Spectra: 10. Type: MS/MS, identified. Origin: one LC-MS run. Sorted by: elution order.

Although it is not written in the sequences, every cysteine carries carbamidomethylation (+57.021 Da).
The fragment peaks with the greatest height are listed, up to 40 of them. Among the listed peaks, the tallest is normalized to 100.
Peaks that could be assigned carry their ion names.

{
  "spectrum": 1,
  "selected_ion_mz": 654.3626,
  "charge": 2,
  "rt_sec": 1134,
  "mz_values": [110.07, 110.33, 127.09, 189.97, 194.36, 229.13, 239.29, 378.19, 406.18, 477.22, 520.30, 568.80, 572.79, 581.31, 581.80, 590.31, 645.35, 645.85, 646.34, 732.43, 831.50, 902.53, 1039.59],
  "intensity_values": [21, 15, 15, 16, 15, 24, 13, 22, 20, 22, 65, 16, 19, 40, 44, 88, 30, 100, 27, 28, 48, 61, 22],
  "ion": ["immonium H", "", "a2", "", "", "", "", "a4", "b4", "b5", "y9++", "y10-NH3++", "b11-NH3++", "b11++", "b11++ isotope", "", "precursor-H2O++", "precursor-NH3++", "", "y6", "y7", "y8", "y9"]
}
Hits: {"GPNHAVVSRKDK": 0.90}
Modified residues: none
Calculated monoisotopic mass: 1306.7106 Da
Precursor mass error: +0.0 ppm

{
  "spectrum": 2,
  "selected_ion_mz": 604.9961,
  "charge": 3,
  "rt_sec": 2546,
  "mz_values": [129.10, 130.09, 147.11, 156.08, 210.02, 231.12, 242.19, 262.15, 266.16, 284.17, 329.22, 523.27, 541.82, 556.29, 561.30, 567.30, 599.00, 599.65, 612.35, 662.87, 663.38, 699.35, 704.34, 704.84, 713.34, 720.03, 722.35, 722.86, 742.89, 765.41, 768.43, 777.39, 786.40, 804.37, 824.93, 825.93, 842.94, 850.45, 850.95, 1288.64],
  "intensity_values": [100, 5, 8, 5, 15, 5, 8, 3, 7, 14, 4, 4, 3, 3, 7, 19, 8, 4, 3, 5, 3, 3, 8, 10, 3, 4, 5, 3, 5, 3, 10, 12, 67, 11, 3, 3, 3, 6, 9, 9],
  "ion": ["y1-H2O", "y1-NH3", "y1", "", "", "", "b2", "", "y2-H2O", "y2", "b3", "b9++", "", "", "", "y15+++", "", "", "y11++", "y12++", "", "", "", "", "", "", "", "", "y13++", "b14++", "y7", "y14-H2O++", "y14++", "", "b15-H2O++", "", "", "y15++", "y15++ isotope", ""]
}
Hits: {"IKSCTLARDPTTGKHK": 0.99}
Modified residues: only the fixed ones
Calculated monoisotopic mass: 1811.9676 Da
Precursor mass error: -0.6 ppm

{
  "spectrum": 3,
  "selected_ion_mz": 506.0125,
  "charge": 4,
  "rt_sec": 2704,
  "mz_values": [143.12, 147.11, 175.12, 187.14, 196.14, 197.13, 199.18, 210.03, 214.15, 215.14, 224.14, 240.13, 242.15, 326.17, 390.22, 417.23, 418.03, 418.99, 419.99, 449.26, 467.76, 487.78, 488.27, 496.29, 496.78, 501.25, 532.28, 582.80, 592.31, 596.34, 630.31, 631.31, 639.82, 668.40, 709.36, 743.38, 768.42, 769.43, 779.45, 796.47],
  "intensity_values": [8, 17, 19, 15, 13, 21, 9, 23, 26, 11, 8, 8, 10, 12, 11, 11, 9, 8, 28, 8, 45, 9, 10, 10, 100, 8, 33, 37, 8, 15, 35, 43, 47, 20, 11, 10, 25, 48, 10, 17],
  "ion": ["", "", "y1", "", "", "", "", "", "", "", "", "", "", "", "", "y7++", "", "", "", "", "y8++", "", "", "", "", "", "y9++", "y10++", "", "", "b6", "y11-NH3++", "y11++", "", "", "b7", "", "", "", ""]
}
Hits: {"SKEEVGINTETSSAERKR": 0.90}
Modified residues: none
Calculated monoisotopic mass: 2020.0185 Da
Precursor mass error: +1.2 ppm

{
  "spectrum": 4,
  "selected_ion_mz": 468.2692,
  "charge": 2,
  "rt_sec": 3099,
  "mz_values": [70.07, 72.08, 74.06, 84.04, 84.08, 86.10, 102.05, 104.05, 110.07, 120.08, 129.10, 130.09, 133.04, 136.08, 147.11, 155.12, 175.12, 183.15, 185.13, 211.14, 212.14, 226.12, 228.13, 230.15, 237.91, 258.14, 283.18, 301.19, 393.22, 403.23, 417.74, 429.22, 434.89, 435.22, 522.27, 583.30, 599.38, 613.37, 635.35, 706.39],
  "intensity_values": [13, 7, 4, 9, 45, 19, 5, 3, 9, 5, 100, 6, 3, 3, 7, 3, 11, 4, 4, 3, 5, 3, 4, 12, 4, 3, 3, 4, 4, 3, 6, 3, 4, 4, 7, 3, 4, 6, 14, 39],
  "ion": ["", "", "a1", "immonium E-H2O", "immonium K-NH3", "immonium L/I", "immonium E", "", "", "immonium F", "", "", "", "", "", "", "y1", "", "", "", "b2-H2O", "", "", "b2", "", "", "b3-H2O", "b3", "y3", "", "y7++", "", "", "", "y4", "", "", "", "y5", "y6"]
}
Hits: {"TKAIEAFR": 0.99}
Modified residues: none
Calculated monoisotopic mass: 934.5236 Da
Precursor mass error: +0.2 ppm

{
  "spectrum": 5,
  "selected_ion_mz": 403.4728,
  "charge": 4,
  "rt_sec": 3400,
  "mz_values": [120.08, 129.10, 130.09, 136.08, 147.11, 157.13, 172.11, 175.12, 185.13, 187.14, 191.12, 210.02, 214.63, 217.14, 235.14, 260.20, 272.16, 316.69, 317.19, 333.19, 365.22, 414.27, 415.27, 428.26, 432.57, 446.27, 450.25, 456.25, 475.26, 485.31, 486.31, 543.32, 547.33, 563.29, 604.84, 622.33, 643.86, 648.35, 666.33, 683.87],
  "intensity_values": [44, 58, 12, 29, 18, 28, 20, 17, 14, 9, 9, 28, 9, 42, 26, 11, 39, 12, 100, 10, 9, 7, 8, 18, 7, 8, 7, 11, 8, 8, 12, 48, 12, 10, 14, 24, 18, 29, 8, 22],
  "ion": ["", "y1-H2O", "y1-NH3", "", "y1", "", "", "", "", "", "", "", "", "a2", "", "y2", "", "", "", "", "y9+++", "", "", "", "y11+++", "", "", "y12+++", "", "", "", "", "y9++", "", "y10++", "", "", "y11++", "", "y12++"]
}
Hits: {"MIASDSHRPEVKLK": 0.90}
Modified residues: none
Calculated monoisotopic mass: 1609.8610 Da
Precursor mass error: +0.7 ppm

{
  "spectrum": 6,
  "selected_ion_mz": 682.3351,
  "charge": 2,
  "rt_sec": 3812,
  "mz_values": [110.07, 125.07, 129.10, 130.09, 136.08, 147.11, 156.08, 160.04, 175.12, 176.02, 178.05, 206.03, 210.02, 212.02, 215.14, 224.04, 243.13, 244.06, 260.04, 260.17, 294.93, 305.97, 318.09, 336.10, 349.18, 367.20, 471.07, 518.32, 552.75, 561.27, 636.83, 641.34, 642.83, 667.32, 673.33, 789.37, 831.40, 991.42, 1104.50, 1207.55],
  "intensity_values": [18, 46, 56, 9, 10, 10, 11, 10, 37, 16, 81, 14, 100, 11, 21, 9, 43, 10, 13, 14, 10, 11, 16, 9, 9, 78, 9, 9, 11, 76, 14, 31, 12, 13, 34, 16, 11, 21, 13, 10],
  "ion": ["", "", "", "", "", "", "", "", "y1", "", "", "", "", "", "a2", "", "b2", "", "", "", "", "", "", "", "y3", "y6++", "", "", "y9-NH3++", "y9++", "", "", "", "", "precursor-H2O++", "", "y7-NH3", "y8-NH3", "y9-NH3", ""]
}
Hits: {"LELCDERVSSR": 0.90}
Modified residues: only the fixed ones
Calculated monoisotopic mass: 1362.6562 Da
Precursor mass error: -0.4 ppm

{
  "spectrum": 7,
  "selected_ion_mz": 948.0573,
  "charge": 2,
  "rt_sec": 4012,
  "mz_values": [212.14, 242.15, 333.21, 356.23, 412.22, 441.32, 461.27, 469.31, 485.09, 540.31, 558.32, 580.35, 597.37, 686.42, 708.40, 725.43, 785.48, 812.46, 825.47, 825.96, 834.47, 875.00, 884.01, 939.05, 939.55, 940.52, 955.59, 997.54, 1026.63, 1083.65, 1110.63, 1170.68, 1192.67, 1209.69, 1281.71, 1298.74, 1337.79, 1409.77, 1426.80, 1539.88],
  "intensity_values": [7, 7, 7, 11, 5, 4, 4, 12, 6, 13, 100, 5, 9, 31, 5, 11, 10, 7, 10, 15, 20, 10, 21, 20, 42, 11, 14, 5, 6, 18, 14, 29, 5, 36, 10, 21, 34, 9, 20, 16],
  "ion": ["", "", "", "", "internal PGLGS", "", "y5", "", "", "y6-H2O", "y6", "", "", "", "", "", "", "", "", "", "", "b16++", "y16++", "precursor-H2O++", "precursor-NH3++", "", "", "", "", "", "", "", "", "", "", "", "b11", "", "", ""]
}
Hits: {"KKMMLTHLVVRPGLGSK": 0.90}
Modified residues: none
Calculated monoisotopic mass: 1894.1009 Da
Precursor mass error: -0.4 ppm

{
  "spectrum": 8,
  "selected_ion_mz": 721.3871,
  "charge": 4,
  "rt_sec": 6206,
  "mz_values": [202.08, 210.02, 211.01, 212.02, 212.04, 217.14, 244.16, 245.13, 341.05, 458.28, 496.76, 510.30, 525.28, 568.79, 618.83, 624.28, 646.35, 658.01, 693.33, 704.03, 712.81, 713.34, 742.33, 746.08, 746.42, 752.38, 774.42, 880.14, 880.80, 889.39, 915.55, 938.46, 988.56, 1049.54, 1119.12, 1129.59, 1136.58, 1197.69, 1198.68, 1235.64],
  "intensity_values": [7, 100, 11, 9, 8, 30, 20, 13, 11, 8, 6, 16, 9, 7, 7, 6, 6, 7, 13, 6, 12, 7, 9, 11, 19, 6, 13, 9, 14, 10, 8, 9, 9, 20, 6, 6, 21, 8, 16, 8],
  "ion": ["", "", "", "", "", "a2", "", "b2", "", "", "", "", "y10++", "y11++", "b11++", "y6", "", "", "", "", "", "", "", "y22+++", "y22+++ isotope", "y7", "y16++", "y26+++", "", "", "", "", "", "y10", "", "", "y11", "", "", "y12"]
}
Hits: {"LMSTVDPKLNHVAAGLVSPSLKSDTSSK": 0.90}
Modified residues: none
Calculated monoisotopic mass: 2881.5219 Da
Precursor mass error: -0.9 ppm

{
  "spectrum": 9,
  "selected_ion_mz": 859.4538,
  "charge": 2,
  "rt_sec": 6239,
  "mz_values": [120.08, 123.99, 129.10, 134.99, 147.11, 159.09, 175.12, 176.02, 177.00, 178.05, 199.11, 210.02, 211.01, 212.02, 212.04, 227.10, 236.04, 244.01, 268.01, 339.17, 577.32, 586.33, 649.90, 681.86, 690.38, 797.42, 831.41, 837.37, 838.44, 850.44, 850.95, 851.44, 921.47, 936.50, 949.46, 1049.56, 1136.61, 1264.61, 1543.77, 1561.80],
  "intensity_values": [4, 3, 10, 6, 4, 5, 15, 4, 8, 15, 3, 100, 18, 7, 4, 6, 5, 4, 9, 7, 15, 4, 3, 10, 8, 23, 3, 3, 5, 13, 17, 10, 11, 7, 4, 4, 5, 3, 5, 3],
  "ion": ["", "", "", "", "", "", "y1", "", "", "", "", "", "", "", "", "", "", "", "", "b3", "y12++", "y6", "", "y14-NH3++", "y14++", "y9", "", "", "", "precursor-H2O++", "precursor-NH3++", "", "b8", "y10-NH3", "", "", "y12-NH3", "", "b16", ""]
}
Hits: {"(-17.03)-QLNPESIRPGGPGGLSR": 0.90}
Modified residues: cyclisation to pyroglutamate on the N-terminus
Calculated monoisotopic mass: 1716.8907 Da
Precursor mass error: +1.3 ppm

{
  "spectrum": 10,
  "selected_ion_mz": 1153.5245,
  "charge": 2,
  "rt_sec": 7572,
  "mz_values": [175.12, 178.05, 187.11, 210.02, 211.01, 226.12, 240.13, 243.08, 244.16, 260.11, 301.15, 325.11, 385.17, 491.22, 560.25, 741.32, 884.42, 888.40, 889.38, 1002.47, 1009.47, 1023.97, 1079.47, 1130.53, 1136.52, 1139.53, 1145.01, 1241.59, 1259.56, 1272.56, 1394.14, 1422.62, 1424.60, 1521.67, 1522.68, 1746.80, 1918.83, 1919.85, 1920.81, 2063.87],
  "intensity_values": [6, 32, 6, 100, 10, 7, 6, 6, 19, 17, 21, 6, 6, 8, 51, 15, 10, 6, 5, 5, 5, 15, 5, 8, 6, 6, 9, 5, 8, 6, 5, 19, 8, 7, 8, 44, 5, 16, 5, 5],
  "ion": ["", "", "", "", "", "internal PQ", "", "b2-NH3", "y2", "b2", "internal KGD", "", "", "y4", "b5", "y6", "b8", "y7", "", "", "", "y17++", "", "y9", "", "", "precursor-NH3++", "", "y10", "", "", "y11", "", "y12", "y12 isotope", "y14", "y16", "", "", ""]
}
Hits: {"MQKGDPQVYEELFSYSCPK": 0.99}
Modified residues: only the fixed ones
Calculated monoisotopic mass: 2305.0395 Da
Precursor mass error: -2.2 ppm

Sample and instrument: The study covers Homo sapiens and Mus musculus. Enzyme: trypsin. The mass spectrometer used for acquisition was Q Exactive.